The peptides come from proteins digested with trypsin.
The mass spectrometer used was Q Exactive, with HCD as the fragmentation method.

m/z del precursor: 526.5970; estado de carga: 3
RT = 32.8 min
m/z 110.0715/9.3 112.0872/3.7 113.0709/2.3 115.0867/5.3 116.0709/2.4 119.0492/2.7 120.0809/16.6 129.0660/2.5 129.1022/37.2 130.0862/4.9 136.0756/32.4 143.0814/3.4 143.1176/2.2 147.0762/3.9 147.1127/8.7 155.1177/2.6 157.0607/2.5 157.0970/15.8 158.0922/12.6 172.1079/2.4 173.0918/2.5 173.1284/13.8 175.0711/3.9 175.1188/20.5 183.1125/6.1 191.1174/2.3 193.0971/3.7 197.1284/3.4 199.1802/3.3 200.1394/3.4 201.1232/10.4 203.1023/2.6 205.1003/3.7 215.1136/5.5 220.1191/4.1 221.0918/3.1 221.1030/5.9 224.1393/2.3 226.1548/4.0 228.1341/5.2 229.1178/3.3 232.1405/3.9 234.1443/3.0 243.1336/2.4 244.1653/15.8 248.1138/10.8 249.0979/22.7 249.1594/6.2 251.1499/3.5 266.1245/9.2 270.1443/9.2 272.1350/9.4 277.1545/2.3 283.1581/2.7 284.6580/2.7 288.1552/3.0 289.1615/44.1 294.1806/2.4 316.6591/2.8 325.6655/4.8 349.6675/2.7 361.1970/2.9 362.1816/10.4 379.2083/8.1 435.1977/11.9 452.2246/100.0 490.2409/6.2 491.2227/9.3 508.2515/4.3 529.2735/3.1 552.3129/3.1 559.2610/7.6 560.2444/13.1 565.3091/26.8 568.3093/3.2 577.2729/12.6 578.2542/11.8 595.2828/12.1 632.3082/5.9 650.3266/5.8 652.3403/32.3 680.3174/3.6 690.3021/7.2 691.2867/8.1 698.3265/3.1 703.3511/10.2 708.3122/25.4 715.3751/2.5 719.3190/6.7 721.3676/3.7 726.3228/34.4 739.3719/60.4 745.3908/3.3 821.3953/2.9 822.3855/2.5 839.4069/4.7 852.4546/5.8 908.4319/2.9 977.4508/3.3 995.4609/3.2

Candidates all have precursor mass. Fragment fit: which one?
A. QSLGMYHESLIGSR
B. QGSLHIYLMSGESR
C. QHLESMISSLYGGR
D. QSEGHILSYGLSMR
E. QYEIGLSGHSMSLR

C, namely QHLESMISSLYGGR. Ion types: b and y; matched: 2 for A, 1 for B, 15 for C, 2 for D and 1 for E.

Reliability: almost certain
Matched peaks:
ion	m/z
immonium H	110.07
immonium R-NH3	112.09
immonium Y	136.08
SS-CO internal	147.08
SS-H2O internal	157.06
y1-NH3	158.09
IS-CO internal	173.13
SS internal	175.07
y1	175.12
IS-H2O internal	183.11
YG-CO internal	193.10
IS internal	201.12
y2-NH3	215.11
YG internal	221.09
y2	232.14
LE internal	243.13
b2-H2O	248.11
b2-NH3	249.10
LY-CO internal	249.16
HL internal	251.15
b2	266.12
ISS-H2O internal	270.14
y3-NH3	272.14
LY internal	277.15
y5++	283.16
ISS internal	288.16
y3	289.16
b3-H2O	361.20
b3-NH3	362.18
b3	379.21
y4-NH3	435.20
y4	452.22
b4-H2O	490.24
b4-NH3	491.22
b4	508.25
y5	565.31
b5-H2O	577.27
b5-NH3	578.25
b5	595.28
y6	652.34
a6	698.33
b6-H2O	708.31
y7-H2O	721.37
b6	726.32
y7	739.37
b7-H2O	821.40
b7-NH3	822.39
b7	839.41
y8	852.45
b8-H2O	908.43
b9-H2O	995.46